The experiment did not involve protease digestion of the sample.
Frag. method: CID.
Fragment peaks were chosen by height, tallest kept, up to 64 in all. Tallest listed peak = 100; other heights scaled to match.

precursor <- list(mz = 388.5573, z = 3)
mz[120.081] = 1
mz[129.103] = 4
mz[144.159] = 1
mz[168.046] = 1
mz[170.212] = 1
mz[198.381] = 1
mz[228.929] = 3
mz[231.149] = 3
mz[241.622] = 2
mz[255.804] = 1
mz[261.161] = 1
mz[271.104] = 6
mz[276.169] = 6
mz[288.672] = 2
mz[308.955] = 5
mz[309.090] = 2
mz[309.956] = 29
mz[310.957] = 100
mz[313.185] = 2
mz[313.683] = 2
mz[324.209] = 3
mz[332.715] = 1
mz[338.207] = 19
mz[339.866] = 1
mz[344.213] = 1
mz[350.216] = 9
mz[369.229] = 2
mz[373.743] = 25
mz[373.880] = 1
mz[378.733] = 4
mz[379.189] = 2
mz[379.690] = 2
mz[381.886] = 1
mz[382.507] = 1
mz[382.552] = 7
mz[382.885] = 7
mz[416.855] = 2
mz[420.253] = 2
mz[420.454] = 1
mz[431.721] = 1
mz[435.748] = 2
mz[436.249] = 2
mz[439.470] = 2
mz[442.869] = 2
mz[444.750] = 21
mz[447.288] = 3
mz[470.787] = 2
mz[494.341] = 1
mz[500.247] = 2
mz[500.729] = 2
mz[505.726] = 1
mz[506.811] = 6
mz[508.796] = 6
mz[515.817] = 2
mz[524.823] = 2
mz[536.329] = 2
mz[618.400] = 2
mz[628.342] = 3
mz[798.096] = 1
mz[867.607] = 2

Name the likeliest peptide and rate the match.
FKIFKTKHD, 99%

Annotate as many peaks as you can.
444.750 y7++ | 382.885 precursor-NH3+++ | 382.552 precursor-H2O+++ | 276.169 b2 | 271.104 y2 | 508.796 y8++ | 506.811 b8-H2O++ | 447.288 b7++ | 628.342 y5 | 515.817 b8++ | 500.247 y4 | 241.622 y4-H2O++ | 379.690 y6-NH3++ | 435.748 y7-H2O++ | 536.329 b4 | 332.715 b5++ | 120.081 imm F

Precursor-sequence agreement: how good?
The m/z calculates to 388.5572, so the error is +0.2 ppm.

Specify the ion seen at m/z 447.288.
The peak at m/z 447.288 is b7++: the first 7 residues (FKIFKTK), charge 2+.